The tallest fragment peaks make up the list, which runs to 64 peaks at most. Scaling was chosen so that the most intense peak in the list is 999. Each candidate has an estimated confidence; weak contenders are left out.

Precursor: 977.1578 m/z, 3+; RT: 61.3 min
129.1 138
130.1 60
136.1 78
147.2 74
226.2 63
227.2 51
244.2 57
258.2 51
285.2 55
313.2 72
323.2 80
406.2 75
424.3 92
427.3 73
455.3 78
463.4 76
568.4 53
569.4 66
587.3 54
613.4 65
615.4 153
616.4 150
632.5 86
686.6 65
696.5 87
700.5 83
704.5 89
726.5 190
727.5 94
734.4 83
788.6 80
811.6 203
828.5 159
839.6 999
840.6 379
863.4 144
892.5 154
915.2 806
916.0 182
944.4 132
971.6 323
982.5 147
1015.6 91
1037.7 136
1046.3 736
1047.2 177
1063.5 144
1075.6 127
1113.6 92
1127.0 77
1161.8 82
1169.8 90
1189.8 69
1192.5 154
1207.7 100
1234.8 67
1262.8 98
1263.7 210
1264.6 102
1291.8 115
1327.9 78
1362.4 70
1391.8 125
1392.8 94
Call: RGNVWLIPPQTYLQAEAEEGRNMEK
Estimated confidence: secure
Mods: none
Elemental formula: C128H201N37O40S
Monoisotopic mass: 2928.4552 Da
Mass error: -1.2 ppm
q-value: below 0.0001
From protein: Cullin-7 (Cul7, Q8VE73)
Protein's organism: Mus musculus
Observed mass: 2928.452 Da
Annotation:
mz,ion
147.2,y1
734.4,y6
863.4,y7
1063.5,y9
1192.5,y10
1263.7,y11
1391.8,y12
696.5,y12^2
1046.3,y18^2
427.3,b4
613.4,b5
726.5,b6
839.6,b7
1161.8,b10
1262.8,b11
1327.9,b23^2
258.2,y2-H2O
1015.6,b9-H2O
704.5,b12-H2O^2
811.6,a7
1234.8,a11
129.1,a1 or y1-H2O
971.6,parent-H2O^3
136.1,immonium Y
727.5,b6 iso1
840.6,b7 iso1
1264.6,y11 iso1
1392.8,y12 iso1

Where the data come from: Source species: Mus musculus. Experimental condition: strain: TX1072 female embryonic stem cell line or derived clone; material: embryonic stem cell nuclear extract; extract: anti-FLAG immunoprecipitation, on-bead digest. Protease used: trypsin. Instrument = Orbitrap Fusion; fragmentation = HCD. MS2 resolution: low (0.5 m/z tolerance).